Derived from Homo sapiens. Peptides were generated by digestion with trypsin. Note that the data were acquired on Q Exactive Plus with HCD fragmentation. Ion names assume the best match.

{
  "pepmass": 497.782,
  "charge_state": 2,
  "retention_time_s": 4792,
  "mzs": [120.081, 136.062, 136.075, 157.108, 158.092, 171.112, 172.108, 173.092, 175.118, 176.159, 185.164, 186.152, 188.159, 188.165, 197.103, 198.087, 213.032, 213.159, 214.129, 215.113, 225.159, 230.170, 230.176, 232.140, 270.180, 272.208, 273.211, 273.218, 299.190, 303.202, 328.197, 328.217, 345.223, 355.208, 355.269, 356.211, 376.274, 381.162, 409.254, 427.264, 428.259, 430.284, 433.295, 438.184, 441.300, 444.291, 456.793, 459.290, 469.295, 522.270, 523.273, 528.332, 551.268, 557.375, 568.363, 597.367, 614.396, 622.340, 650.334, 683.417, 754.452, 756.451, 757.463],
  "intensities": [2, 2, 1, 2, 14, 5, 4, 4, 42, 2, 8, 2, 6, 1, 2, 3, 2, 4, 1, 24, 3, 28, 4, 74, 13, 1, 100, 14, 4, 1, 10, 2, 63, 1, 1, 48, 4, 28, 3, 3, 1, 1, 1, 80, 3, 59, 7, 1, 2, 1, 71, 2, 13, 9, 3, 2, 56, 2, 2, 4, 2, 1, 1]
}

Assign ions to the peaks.
175.118 y1 +R, 232.140 y2 +G, 345.223 y3 +I, 444.291 y4 +V, 557.375 y5 +L, 614.396 y6 +G, 381.162 b1 +(tmt)-C(triox), 438.184 b2 +G, 551.268 b3 +L, 650.334 b4 +V, 157.108 y1-H2O, 158.092 y1-NH3, 214.129 y2-H2O, 215.113 y2-NH3, 328.197 y3-NH3, 427.264 y4-NH3, 597.367 y6-NH3, 299.190 y6-NH3^2, 523.273 a3, 622.340 a4, 171.112 int(GL), 185.164 int(LV-CO), 213.159 int(LV), 270.180 int(GLV), 230.170 intact tag

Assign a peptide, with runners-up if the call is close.
#1 (tmt)-C(triox)GLVIGR 90%

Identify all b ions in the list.
b1, b2, b3 and b4.

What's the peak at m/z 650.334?
What appears at m/z 650.334 is b4, namely the first 4 residues (CGLV), charge 1+.

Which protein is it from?
Far upstream element-binding protein 2 (KHSRP, Q92945), residues 436 to 442.

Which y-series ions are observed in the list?
y1, y2, y3, y4, y5 and y6.